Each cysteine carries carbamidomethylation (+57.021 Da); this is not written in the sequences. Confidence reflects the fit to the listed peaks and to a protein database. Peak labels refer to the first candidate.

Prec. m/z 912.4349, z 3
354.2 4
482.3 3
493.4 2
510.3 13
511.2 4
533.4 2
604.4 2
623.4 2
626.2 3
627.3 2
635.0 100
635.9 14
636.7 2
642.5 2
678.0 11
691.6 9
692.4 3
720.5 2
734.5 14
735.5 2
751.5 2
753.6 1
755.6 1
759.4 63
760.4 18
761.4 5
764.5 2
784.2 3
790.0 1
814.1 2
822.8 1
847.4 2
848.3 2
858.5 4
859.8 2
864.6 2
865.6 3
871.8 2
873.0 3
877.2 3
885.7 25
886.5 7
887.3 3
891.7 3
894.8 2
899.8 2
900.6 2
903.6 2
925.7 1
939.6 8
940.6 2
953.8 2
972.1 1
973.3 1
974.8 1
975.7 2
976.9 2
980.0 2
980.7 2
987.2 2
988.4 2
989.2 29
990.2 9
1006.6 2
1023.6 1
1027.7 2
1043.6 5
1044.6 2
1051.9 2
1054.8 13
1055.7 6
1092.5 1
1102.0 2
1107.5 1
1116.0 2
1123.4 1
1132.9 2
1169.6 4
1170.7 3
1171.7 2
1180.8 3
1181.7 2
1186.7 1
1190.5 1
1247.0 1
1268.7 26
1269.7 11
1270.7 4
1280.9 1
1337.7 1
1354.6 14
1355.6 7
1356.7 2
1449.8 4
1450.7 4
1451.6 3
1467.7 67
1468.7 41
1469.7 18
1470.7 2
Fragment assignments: 635.0 y12 2+ | 1467.7 b13 | 759.4 y6 | 1468.7 b13 M+1 | 989.2 b19 2+ | 1268.7 y12 | 760.4 y6 M+1 | 1354.6 b12 | 734.5 b13 2+ | 678.0 b12 2+ | 1269.7 y12 M+1 | 691.6 y13 2+ | 939.6 b18 2+ | 1355.6 b12 M+1 | 1043.6 y9 | 858.5 y7 | 1169.6 b9 | 1180.8 y22 2+ | 865.6 y17 2+ | 1170.7 b9 M+1 | 784.2 y16 2+ | 980.0 b19-H2O 2+ | 1006.6 b8 | 1044.6 y9 M+1
Plausible peptides:
* EFVDLCNQYGGAIPGAQGVPENMLR 99%
Modifications: only the fixed ones; Calculated monoisotopic mass: 2734.2843 Da; Share of listed intensity explained: 64%; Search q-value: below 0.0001; Residues the ladder does not order: E1-V3, D4-Q8, G10-A12, P14-A16, Q17-G18, P20-R25

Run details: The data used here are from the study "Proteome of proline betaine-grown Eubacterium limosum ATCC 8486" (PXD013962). Biological source: Eubacterium limosum. Proteins were cut into peptides with trypsin. Instrument for these spectra: Orbitrap Fusion. Fragments were measured at unit resolution, so match them within 0.5 m/z.